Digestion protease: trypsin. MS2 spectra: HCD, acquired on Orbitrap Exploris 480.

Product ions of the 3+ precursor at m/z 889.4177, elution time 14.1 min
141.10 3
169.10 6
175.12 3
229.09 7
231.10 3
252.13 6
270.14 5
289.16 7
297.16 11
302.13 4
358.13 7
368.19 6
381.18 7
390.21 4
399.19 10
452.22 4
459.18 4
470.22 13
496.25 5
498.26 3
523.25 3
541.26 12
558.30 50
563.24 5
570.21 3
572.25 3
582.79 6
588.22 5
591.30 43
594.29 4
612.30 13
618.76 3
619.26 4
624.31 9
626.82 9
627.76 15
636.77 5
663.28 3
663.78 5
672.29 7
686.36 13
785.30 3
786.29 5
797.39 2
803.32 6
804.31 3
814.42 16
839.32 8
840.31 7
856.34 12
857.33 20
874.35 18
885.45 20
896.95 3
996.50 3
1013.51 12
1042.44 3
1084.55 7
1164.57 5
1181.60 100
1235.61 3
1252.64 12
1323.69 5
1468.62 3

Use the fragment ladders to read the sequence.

The precursor sits at m/z 889.4177 with charge 3+, so the neutral mass is 2665.231 Da.

y ladder (C-terminus first), start = water + proton (19.018):
y1 175.12: +156.10 = R
y? 289.16: +114.04 = a gap consistent with N, or G + G
y? 390.21: +101.05 = T
y? 558.30: +168.09 = maybe A + P; order not shown
y? 686.36: +128.06 = Q
y? 814.42: +128.06 = Q
y? 885.45: +71.03 = A
y? 1013.51: +128.06 = Q
y? 1084.55: +71.04 = A
y? 1181.60: +97.05 = P
y? 1252.64: +71.04 = A
y? 1323.69: +71.05 = A
From the last y ion to the whole peptide (MH+): 1342.55 = an unassigned stretch

With a proton (1.007) as the starting point, the b ladder from the N-terminus reads:
b2 229.09: +228.08 = maybe M + P, or N + N; order not shown
b3 358.13: +129.04 = E
b4 459.18: +101.05 = T
b5 588.22: +129.04 = E
b7 803.32: +215.10 = maybe N + T, or Q + S; order not shown
b8 874.35: +71.03 = A
b10 1042.44: +168.09 = maybe A + P; order not shown

From b 1042.44, y 1323.69 and the neutral mass: 301.12 = maybe D + W; order not shown

These steps get as far as (228.08 Da)ETE(215.10 Da)A(168.09 Da)(301.12 Da)AAPAQAQQ(168.09 Da)T(114.04 Da)R, leaving the gaps open.

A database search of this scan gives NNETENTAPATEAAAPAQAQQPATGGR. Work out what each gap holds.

Gap 228.08 -> NN (228.086)
Gap 215.10 -> NT (215.091)
Gap 168.09 -> PA (168.090)
Gap 301.12 -> TEA (301.127)
Gap 168.09 -> PA (168.090)
Gap 114.04 -> GG (114.043)
Calculated mass 2665.233 Da; observed 2665.231 Da.

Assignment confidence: almost certain, 99%
Fragment matches: 1181.60: y12 | 558.30: y6 | 591.30: y12^2+ | 885.45: y9 | 857.33: b8-NH3 | 874.35: b8 | 814.42: y8 | 686.36: y7 | 470.22: int(PATEA) | 1252.64: y13 | 541.26: int(PATEAA) | 1013.51: y10 | 856.34: b8-H2O | 297.16: int(PAQ) | 399.19: int(PATE) | 626.82: y13^2+ | 624.31: int(PAQAQQ) | 289.16: y3 | 1084.55: y11 | 358.13: b3 | 229.09: b2 | 252.13: int(TAP-H2O) | 368.19: int(APAQ) | 169.10: int(AP) | 803.32: b7 | 582.79: y12-NH3^2+ | 1323.69: y14 | 270.14: int(TAP) | 496.25: int(PAQAQ) | 588.22: b5 | 1164.57: y12-NH3 | 786.29: b7-NH3 | 302.13: int(ATE) | 459.18: b4 | 390.21: y4 | 1042.44: b10 | 141.10: int(AP-CO) | 570.21: b5-H2O | 896.95: y19^2+ | 1468.62: b15-NH3 | 1235.61: y13-NH3 | 231.10: int(ET) | 175.12: y1 | 498.26: y10-H2O^2+ | 797.39: y8-NH3